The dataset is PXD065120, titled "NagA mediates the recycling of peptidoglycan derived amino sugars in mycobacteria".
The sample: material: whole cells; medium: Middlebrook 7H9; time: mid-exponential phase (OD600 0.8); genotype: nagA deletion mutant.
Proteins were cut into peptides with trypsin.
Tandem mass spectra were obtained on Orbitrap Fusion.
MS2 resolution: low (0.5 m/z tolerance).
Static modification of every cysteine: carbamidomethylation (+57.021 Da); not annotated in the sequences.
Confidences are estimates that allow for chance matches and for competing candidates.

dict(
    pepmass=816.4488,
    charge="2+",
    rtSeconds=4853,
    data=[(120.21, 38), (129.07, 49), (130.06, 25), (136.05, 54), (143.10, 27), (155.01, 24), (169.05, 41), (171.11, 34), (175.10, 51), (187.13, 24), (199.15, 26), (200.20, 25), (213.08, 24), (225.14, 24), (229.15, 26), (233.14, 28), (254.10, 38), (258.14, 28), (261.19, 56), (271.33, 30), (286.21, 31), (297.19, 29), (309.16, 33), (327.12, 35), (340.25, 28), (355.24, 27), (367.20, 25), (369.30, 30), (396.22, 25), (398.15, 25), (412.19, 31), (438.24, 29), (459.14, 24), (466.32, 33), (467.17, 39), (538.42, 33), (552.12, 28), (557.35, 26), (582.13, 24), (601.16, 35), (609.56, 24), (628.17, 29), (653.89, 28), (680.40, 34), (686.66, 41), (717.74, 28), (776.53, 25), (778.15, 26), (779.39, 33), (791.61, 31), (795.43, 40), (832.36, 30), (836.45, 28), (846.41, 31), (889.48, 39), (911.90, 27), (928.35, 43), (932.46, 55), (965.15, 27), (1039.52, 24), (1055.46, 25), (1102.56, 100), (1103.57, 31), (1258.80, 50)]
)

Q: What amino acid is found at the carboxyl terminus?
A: R = arginine.

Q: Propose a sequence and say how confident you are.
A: FLLGVGIHDITAGYR, probability 99%

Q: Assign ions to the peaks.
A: Imm-Y = 136.05, y1 = 175.10, a2 = 233.14, b2 = 261.19, y7(2+) = 398.15, y4 = 466.32, y10(2+) = 552.12, y6 = 680.40, y13(2+) = 686.66, y7 = 795.43, y8 = 932.46, y10 = 1102.56, y10 isotope = 1103.57, y12 = 1258.80